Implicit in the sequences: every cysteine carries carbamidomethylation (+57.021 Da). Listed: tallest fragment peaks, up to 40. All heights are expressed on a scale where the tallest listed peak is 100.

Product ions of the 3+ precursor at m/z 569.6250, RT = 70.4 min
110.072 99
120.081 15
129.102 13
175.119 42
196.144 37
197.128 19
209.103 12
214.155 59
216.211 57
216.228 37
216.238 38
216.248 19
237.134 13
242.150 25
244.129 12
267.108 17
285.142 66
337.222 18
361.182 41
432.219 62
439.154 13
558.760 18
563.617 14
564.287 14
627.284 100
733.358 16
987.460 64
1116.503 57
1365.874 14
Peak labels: 110.072 (imm(H)); 120.081 (imm(F)); 175.119 (y1); 209.103 (int(HA)); 214.155 (a2); 237.134 (int(VH)); 242.150 (b2); 267.108 (int(HE)); 285.142 (y5^2+); 337.222 (b3-H2O); 361.182 (y3); 432.219 (y4); 439.154 (int(HEGD)); 558.760 (y10^2+); 563.617 (precursor-H2O^3+); 627.284 (y11^2+); 733.358 (y13^2+); 987.460 (y9); 1116.503 (y10)
Peptide call: QILVHEGDFVHAGER
Confidence in the match: 99%
Alternative assignments: -
Mods: none; Formula: C75H115N23O23; Monoisotopic mass: 1705.8536 Da; Precursor error: -0.3 ppm; Share of listed intensity explained: 74%; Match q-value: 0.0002; Measured neutral mass: 1705.853 Da; Residues the ladder does not order: Q1-I2, L3-V4, G7-V10, G13-E14

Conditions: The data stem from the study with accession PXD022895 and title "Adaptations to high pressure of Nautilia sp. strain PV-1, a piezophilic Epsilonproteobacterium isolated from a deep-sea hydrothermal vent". Origin (species): Nautilia sp. PV-1. Sample conditions: strain: PV-1; material: cells; genome: NZ_CP026530. Protein cleavage by trypsin. The peptides were measured on Q Exactive HF.